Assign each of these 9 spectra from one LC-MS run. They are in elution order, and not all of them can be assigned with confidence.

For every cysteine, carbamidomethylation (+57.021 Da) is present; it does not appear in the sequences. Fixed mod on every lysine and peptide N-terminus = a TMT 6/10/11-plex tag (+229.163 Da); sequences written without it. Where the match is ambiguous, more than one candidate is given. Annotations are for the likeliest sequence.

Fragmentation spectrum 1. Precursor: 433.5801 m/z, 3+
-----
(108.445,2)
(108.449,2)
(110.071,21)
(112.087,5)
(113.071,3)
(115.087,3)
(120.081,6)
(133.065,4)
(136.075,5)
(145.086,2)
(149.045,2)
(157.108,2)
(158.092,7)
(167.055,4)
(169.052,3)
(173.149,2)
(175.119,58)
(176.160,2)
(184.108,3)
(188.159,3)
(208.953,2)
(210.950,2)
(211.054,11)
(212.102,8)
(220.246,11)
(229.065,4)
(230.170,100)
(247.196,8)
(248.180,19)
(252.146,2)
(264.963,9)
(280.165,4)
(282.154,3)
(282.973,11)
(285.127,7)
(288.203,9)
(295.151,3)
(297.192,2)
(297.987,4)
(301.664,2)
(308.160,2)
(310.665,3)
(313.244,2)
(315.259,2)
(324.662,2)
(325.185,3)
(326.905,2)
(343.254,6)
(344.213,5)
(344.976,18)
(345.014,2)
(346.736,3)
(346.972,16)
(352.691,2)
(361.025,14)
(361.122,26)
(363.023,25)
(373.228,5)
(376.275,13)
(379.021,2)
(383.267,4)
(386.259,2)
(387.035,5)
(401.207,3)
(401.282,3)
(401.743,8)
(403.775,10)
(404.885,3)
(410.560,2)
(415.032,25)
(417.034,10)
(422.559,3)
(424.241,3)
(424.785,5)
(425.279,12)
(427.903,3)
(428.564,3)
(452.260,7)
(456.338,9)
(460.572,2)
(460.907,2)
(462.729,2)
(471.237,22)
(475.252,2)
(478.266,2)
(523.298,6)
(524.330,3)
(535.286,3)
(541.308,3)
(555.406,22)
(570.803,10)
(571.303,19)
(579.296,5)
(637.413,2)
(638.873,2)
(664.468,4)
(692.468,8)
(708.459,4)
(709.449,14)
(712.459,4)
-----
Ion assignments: none
Proposed sequence: no reliable match

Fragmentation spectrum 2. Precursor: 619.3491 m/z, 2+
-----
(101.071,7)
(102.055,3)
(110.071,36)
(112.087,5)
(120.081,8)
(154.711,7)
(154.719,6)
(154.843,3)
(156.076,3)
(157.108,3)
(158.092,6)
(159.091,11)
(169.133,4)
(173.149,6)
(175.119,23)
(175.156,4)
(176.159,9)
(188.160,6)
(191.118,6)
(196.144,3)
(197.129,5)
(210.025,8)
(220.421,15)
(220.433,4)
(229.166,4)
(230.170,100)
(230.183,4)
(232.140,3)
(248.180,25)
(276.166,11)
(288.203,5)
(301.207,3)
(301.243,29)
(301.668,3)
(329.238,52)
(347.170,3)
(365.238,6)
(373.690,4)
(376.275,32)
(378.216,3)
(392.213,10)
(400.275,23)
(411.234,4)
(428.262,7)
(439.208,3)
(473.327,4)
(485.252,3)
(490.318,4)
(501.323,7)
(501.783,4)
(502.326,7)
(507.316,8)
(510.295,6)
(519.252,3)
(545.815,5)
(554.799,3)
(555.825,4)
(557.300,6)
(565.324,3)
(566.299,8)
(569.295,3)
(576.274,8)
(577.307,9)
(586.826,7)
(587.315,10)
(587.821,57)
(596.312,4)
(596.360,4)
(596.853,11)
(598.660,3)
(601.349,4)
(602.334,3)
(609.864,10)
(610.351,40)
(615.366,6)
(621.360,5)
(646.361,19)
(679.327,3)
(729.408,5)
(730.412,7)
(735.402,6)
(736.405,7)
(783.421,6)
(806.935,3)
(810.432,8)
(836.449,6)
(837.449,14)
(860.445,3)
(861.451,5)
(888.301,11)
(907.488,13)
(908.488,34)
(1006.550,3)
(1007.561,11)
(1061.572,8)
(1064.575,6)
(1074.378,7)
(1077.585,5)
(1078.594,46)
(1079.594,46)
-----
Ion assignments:
ion	m/z
y1+ +R	175.119
y2+ +G	232.140
y4+ +PV	428.262
y8+	861.451
b5+	810.432
b6+ +P	907.488
b7+ +V	1006.550
y1-H2O+	157.108
y1-NH3+	158.092
y4-NH3+	411.234
parent-H2O++	610.351
immonium Q	101.071
immonium R-NH3	112.087
immonium F	120.081
whole tag	230.170
Proposed sequence: FAQAYPVGR
Confidence: tentative
Likely also present: VATNNMK, 2+, precursor 618.36. Ions: y1+ 376.275, b2+ 400.275, b3+ 501.323, y2+ 507.316, b4+ 615.366, y3+ 621.360, b5+ 729.408, y4+ 735.402, y5+ 836.449, b6+ 860.445

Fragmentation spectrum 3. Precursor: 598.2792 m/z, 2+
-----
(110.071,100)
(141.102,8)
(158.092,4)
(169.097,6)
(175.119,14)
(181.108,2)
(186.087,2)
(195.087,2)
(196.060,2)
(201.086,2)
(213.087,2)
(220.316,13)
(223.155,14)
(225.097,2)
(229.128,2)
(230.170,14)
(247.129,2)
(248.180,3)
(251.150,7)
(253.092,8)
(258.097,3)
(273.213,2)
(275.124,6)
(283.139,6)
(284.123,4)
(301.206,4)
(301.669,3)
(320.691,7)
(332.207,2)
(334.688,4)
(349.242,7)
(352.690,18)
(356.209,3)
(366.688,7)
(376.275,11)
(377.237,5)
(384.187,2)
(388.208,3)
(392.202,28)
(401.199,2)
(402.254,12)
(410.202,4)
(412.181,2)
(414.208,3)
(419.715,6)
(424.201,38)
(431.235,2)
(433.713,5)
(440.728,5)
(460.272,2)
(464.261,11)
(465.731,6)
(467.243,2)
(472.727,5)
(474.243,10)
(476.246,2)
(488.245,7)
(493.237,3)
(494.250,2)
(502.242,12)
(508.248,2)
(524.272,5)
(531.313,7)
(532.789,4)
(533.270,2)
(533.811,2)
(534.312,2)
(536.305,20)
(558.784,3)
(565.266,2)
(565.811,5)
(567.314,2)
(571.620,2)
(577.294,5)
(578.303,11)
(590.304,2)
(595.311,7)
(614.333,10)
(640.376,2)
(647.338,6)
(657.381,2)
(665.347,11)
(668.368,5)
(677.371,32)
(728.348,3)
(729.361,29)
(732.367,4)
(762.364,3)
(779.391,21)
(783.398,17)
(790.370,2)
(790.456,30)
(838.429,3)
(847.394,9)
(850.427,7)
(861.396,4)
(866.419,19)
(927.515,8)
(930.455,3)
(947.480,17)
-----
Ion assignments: none
Proposed sequence: none found
Some peaks fit a peptide that may have been co-isolated: ATPDDHHIVFNAAR, 3+, precursor 598.32. Ions: y1+ 175.119, b2+ 402.254, y4+ 431.235, y5+ 578.303, b4+ 614.333, y6+ 677.371, b5+ 729.361, y7+ 790.456, b6+ 866.419, y8+ 927.515

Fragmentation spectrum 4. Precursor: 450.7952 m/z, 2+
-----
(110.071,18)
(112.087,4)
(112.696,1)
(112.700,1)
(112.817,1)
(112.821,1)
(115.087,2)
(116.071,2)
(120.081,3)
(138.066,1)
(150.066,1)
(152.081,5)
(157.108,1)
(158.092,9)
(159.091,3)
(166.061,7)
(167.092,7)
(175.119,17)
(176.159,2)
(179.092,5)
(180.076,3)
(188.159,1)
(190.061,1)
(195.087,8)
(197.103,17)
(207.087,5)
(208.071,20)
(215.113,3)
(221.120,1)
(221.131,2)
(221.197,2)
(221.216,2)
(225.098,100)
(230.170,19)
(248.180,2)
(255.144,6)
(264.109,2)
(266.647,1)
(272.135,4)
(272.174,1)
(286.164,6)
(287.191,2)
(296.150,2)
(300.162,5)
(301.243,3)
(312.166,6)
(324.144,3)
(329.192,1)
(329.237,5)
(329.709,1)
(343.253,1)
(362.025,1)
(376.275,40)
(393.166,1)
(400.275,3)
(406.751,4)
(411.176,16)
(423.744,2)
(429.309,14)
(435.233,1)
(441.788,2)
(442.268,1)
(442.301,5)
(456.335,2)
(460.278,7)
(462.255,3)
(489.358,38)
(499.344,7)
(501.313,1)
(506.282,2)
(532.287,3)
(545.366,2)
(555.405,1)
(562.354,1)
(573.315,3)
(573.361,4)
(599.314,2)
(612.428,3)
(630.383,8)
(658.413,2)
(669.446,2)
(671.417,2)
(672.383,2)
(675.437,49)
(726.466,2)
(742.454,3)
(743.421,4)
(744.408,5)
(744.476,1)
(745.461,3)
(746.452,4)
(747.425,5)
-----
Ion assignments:
ion	m/z
y1+ +R	175.119
y5+	501.313
b1+ +G	287.191
b2+ +I	400.275
b3+ +V	499.344
b4+ +L	612.428
b5+ +G	669.446
b6+ +G	726.466
y1-H2O+	157.108
y1-NH3+	158.092
y2-NH3+	215.113
y3-NH3+	272.135
parent-H2O++	441.788
immonium R-NH3	112.087
whole tag	230.170
Proposed sequence: GIVLGGR
Confidence: fair

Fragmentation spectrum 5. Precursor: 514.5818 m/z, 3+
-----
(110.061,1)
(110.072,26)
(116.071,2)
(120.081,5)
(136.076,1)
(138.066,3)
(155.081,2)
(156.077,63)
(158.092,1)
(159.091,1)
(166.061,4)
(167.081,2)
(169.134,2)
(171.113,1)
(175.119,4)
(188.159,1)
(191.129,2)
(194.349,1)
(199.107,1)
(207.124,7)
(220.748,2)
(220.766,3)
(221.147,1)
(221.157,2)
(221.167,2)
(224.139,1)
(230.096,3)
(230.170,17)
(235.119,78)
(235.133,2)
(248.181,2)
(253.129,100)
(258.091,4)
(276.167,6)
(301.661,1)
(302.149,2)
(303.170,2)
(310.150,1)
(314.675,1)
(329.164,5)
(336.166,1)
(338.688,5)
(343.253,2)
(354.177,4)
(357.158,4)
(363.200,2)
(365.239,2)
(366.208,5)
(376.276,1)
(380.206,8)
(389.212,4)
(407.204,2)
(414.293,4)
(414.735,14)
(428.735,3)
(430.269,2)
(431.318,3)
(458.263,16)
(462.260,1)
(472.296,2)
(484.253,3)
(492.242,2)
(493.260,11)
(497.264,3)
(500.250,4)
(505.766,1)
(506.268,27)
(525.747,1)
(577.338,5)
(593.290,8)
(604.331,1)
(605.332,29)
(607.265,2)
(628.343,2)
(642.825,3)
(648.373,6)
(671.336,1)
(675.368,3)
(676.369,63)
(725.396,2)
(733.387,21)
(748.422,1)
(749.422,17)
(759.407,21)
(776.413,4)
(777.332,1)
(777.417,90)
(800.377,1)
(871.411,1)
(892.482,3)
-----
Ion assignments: none
Proposed sequence: unknown

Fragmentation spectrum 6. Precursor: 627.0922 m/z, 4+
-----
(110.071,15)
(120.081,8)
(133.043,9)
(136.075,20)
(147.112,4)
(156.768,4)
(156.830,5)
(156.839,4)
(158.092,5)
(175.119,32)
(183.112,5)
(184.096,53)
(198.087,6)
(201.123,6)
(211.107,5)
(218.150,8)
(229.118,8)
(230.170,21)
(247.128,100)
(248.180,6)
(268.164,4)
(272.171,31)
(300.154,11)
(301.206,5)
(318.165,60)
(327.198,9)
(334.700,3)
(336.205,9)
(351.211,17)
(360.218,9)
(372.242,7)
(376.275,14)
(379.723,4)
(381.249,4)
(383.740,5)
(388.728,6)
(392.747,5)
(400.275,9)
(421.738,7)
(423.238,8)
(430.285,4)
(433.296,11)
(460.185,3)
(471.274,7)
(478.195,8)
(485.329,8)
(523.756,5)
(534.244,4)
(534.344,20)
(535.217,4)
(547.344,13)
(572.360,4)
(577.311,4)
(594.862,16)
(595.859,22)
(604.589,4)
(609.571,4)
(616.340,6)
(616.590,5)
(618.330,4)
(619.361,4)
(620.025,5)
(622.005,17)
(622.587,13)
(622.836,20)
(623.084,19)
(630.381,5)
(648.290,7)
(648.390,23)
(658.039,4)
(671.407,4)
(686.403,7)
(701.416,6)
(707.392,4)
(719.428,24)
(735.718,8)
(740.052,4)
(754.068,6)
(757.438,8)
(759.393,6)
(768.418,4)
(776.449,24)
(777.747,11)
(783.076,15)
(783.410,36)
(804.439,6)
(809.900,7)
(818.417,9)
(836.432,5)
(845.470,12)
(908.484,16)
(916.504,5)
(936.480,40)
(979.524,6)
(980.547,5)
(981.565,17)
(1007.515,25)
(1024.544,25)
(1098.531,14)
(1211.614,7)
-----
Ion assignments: none
Proposed sequence: unassigned

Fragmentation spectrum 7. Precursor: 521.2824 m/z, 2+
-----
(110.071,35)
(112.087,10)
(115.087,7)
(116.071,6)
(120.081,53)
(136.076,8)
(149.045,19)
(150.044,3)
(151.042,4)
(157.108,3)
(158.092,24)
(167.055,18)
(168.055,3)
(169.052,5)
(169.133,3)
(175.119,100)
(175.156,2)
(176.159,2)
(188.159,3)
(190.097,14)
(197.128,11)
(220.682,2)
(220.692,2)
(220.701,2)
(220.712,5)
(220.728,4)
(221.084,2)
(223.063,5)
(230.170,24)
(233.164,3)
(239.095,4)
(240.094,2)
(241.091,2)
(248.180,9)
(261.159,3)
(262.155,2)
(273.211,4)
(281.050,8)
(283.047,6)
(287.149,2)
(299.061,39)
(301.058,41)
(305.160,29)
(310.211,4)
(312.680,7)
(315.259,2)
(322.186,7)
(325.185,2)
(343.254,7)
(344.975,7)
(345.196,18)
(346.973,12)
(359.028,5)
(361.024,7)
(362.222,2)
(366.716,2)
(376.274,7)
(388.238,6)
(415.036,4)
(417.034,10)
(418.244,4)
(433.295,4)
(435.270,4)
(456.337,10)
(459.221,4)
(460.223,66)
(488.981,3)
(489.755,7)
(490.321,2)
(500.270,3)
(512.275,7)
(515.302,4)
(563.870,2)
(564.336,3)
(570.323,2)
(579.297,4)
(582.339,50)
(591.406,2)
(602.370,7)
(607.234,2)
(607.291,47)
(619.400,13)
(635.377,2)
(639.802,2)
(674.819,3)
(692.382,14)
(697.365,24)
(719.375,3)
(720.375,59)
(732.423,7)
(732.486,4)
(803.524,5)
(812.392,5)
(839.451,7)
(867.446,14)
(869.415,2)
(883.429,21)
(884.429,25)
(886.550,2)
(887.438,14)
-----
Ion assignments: none
Proposed sequence: unknown

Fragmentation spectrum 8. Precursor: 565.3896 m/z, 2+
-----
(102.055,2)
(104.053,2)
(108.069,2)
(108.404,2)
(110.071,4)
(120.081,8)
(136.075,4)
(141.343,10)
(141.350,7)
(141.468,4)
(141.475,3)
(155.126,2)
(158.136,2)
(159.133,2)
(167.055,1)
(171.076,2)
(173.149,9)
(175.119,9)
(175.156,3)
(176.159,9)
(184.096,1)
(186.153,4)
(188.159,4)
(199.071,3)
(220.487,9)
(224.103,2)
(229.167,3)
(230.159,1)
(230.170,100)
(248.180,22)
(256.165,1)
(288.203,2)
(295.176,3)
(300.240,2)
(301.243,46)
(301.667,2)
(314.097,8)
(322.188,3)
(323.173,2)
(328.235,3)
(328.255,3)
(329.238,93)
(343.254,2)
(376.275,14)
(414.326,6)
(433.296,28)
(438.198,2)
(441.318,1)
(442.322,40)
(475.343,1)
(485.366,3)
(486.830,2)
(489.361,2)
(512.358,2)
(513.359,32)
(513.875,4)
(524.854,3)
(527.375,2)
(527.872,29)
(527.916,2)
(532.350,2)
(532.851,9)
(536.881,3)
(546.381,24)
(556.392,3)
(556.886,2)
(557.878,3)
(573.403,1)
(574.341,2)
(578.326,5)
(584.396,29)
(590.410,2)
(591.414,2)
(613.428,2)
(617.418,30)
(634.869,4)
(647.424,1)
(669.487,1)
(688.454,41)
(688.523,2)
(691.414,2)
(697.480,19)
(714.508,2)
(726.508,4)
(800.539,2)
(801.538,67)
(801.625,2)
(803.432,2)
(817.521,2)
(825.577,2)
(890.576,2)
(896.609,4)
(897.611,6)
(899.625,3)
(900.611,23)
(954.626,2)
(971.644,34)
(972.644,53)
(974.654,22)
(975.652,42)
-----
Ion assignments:
ion	m/z
y2+ +KG	433.296
y3+ +L	546.381
y4+ +A	617.418
y5+ +A	688.454
y6+ +L	801.538
b1+ +V	329.238
b2+ +L	442.322
b3+ +A	513.359
b4+ +A	584.396
b5+ +L	697.480
b6++ +K	527.872
a1+	301.243
a2+	414.326
a3+	485.366
a5+	669.487
internal LAA	256.165
whole tag	230.170
Proposed sequence: VLAALKG
Confidence: good
Explained intensity: 56%

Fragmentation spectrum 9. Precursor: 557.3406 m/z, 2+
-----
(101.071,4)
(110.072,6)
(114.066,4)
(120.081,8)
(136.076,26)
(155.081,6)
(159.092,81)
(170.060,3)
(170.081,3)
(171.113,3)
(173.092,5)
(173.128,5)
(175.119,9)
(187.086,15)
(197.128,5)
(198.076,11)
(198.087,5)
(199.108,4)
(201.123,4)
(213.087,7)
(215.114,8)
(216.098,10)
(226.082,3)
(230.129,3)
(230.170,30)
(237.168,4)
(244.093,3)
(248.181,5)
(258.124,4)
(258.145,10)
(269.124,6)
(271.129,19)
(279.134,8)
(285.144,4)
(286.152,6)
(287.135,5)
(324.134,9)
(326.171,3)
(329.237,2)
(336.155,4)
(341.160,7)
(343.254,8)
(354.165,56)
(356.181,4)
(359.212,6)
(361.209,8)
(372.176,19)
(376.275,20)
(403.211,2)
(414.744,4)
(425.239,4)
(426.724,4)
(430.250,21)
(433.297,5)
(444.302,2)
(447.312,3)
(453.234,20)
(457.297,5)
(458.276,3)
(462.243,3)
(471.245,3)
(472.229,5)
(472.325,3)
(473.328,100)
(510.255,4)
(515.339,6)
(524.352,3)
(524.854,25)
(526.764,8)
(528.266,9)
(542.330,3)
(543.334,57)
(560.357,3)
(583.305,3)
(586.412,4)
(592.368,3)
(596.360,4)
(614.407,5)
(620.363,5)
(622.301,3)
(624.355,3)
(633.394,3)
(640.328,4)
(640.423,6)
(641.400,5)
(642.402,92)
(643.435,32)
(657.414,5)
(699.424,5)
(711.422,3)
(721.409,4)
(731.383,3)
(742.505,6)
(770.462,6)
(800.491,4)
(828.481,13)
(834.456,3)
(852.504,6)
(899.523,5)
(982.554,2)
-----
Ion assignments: none
Proposed sequence: no confident match

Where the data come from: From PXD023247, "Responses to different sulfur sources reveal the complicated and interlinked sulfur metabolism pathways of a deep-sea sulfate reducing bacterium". The origin of the sample is Oceanidesulfovibrio marinus. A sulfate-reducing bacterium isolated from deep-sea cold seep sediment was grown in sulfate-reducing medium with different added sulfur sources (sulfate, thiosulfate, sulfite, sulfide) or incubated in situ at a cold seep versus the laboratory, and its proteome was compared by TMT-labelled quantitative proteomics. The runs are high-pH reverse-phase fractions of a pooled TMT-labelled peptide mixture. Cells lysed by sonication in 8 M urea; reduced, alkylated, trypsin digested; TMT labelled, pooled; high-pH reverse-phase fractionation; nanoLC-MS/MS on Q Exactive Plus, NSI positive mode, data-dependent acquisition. Conditions of this sample: run type: fraction series; strain: CS1; material: cells. The proteins underwent trypsin digestion. The spectra come from Q Exactive Plus, and fragmentation was by HCD.